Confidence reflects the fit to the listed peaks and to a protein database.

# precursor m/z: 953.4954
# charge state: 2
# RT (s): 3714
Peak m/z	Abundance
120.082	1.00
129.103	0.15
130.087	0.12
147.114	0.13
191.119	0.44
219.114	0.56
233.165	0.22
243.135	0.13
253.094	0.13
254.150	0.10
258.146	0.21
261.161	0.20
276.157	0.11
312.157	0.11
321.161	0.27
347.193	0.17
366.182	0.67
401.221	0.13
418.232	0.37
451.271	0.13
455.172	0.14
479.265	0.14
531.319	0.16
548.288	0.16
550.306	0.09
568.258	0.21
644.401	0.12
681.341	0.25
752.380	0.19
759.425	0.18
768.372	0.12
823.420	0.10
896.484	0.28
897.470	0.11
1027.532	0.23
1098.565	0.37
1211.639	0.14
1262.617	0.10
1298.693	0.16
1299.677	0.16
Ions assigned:
y1: 147.114
y2: 276.157
y3: 347.193
y4: 418.232
y5: 531.319
y6: 644.401
y7: 759.425
y8: 896.484
y9: 1027.532
y10: 1098.565
y11: 1211.639
y12: 1298.693
b2: 219.114
b3: 366.182
b4: 479.265
y1-H2O: 129.103
y1-NH3: 130.087
y2-H2O: 258.146
a2: 191.119
a4: 451.271
int FL-CO: 233.165
int LE: 243.135
int HD: 253.094
int FL: 261.161
int AMHD: 455.172
imm F: 120.082
Possible sequences:
1) AFFLESIAMHDIIAAEK, 99%
Modifications: none
Elemental formula: C88H136N20O25S
Calculated monoisotopic mass: 1904.9706 Da
Error: +3.0 ppm
Intensity explained: 76%
From protein: DNA-dependent protein kinase catalytic subunit (PRKDC, P78527)
Location: 1295-1311
Taxon: Homo sapiens
Order taken from the database: A1-F2

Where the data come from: The biological material was derived from Homo sapiens. Fragmentation was done with HCD.